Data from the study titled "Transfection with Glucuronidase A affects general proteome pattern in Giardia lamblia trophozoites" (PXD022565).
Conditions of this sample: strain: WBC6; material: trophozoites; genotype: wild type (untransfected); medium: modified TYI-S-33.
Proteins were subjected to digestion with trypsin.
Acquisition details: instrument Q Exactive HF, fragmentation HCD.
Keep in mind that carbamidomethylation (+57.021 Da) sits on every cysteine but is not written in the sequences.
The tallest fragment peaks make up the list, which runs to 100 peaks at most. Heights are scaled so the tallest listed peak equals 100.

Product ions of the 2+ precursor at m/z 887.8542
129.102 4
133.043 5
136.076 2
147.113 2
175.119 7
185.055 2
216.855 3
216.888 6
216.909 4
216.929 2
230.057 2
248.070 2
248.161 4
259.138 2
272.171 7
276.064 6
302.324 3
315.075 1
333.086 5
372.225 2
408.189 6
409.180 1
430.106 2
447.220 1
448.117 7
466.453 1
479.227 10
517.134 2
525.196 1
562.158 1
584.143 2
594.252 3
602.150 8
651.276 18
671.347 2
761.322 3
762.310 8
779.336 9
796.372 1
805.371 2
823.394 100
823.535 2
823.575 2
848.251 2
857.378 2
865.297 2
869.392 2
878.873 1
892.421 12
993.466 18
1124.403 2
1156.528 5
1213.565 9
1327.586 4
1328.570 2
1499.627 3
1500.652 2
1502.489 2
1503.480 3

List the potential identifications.
CDGDNGYTLQGDACTK
Chance of being right: 99%

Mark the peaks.
651.276 is y(6); 993.466 is y(9); 892.421 is y(8); 479.227 is y(4); 779.336 is y(7); 1213.565 is y(11); 602.150 is b(6)-NH3; 762.310 is y(7)-NH3; 448.117 is b(4); 408.189 is y(3); 276.064 is b(2); 1156.528 is y(10); 133.043 is a(1); 333.086 is b(3); 1327.586 is y(12); 248.161 is y(2); 129.102 is y(1)-H2O; 761.322 is y(7)-H2O; 594.252 is y(5); 1499.627 is y(14); 147.113 is y(1); 136.076 is immonium Y; 430.106 is b(4)-H2O; 248.070 is a(2); 562.158 is b(5); 315.075 is b(3)-H2O

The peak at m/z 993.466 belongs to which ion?
The annotation at m/z 993.466 is y(9), which stands for the last 9 residues (TLQGDACTK), charge 1+.

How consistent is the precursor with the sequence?
The theoretical m/z is 887.8540, which gives an error of +0.2 ppm.

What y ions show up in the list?
y1, y2, y3, y4, y5, y6, y7, y8, y9, y10, y11, y12 and y14.